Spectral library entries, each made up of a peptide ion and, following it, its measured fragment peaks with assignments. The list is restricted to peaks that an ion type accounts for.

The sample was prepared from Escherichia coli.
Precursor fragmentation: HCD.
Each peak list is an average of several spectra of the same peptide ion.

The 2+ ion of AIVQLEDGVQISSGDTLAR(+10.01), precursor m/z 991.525
(101.071) 25 (imm. Q)
(102.055) 10 (imm. E)
(157.133) 57 (a2)
(173.128) 6 (internal-IS-CO)
(185.128) 100 (b2)
(185.164) 7 (internal-IV-CO)
(187.143) 7 (internal-TL-CO)
(197.128) 21 (internal-TL-H2O)
(201.123) 9 (internal-IS)
(213.159) 7 (internal-IV)
(215.138) 11 (internal-TL)
(225.123) 10 (internal-LE-H2O)
(228.134) 60 (internal-VQ)
(243.133) 9 (internal-LE)
(256.164) 11 (y2)
(272.123) 6 (internal-DGV)
(284.196) 21 (b3)
(369.247) 7 (y3)
(371.191) 8 (internal-QLE)
(412.254) 13 (b4)
(470.295) 60 (y4)
(642.348) 8 (y6)
(729.375) 15 (y7)
(816.406) 52 (y8)
(929.491) 28 (y9)
(1039.536) 8 (y10-H2O)
(1040.526) 13 (y10-NH3)
(1057.549) 36 (y10)
(1156.618) 8 (y11)
(1213.639) 37 (y12)
(1328.665) 20 (y13)
(1457.707) 17 (y14)
(1570.792) 9 (y15)
Assignment confidence: 0.99

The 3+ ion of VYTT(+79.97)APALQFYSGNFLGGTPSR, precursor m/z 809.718
(175.119) 13 (y1)
(185.092) 12 (internal-PS)
(235.144) 43 (a2)
(242.150) 10 (internal-LQ)
(256.129) 12 (internal-GTP)
(261.157) 5 (internal-FL)
(263.139) 26 (b2)
(265.117) 4 (internal-YT)
(282.181) 12 (internal-PAL)
(342.177) 7 (y3-NH3)
(346.176) 3 (b3-H2O)
(359.203) 36 (y3)
(364.187) 5 (b3)
(410.239) 23 (internal-PALQ)
(447.223) 6 (b4-H3PO4)
(460.251) 5 (y4)
(500.249) 7 (y5-NH3)
(517.273) 18 (y5)
(518.261) 12 (b5-H3PO4)
(557.309) 7 (internal-PALQF)
(574.293) 100 (y6)
(686.349) 4 (b7-H3PO4)
(687.378) 47 (y7)
(720.369) 3 (internal-PALQFY)
(799.432) 4 (b8-H3PO4)
(834.445) 13 (y8)
(927.491) 5 (b9-H3PO4)
(948.488) 8 (y9)
(1005.510) 22 (y10)
(1075.521) 4 (y11-NH3)
(1092.542) 45 (y11)
(1255.607) 23 (y12)
(1385.636) 4 (y13-NH3)
(1402.672) 17 (y13)
(1530.733) 4 (y14)
Assignment confidence: 0.90
Other possibilities: VYT(+79.97)TAPALQFYSGNFLGGTPSR (confidence 0.05)

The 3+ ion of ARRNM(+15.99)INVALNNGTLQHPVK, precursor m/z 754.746
(327.202) 19 (internal-INV)
(343.233) 59 (y3)
(462.282) 14 (y4-H2O)
(480.293) 36 (y4)
(608.351) 12 (y5)
(879.509) 21 (y8)
(993.548) 23 (y9)
(1090.566) 9 (y10-NH3)
(1107.589) 66 (y10)
(1220.674) 50 (y11)
(1274.682) 17 (y12-NH3)
(1291.711) 100 (y12)
(1390.781) 25 (y13)
(1487.796) 8 (y14-NH3)
(1504.821) 46 (y14)
Assignment confidence: 0.99

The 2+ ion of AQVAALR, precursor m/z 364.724
(143.081) 5 (internal-AA)
(143.118) 5 (internal-VA-CO)
(157.133) 9 (internal-AL-CO)
(158.093) 9 (y1-NH3)
(171.113) 19 (internal-VA)
(172.108) 4 (a2)
(175.119) 46 (y1)
(183.076) 42 (b2-NH3)
(185.129) 6 (internal-AL)
(200.103) 58 (b2)
(242.150) 15 (internal-VAA)
(256.167) 3 (internal-AAL)
(271.177) 19 (a3)
(282.146) 3 (b3-NH3)
(288.203) 7 (y2)
(299.171) 4 (b3)
(342.215) 10 (y3-NH3)
(353.183) 4 (b4-NH3)
(359.239) 11 (y3)
(413.251) 6 (y4-NH3)
(430.278) 66 (y4)
(512.320) 6 (y5-NH3)
(529.346) 100 (y5)
(640.379) 23 (y6-NH3)
Assignment confidence: 0.99

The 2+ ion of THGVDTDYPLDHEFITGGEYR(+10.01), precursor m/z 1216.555
(110.071) 54 (imm. H)
(120.081) 8 (imm. F)
(129.102) 18 (internal-GV-CO)
(136.075) 22 (imm. Y)
(157.097) 6 (internal-GV)
(167.092) 26 (internal-HG-CO)
(185.127) 25 (y1)
(195.087) 50 (internal-HG)
(211.118) 9 (a2)
(221.103) 9 (b2-H2O)
(239.113) 100 (b2)
(253.092) 5 (internal-DH)
(267.108) 7 (internal-HE)
(272.123) 6 (internal-GVD)
(278.124) 14 (b3-H2O)
(294.155) 6 (internal-HGV)
(296.134) 66 (b3)
(314.097) 6 (internal-DTD-H2O)
(326.170) 9 (internal-PLD)
(332.108) 5 (internal-DTD)
(345.140) 5 (internal-TGGE)
(348.190) 31 (y2)
(367.208) 12 (a4)
(395.203) 14 (b4)
(409.182) 10 (internal-HGVD)
(492.219) 5 (b5-H2O)
(510.229) 16 (b5)
(591.275) 16 (y5)
(692.322) 27 (y6)
(708.292) 8 (b7-H2O)
(726.303) 21 (b7)
(739.338) 6 (internal-PLDHEF)
(772.372) 5 (y13(2+))
(805.406) 13 (y7)
(861.371) 6 (a8)
(889.367) 8 (b8)
(952.474) 25 (y8)
(1081.515) 15 (y9)
(1218.574) 48 (y10)
(1333.600) 8 (y11)
(1543.738) 23 (y13)
(1706.795) 8 (y14)
Assignment confidence: 0.99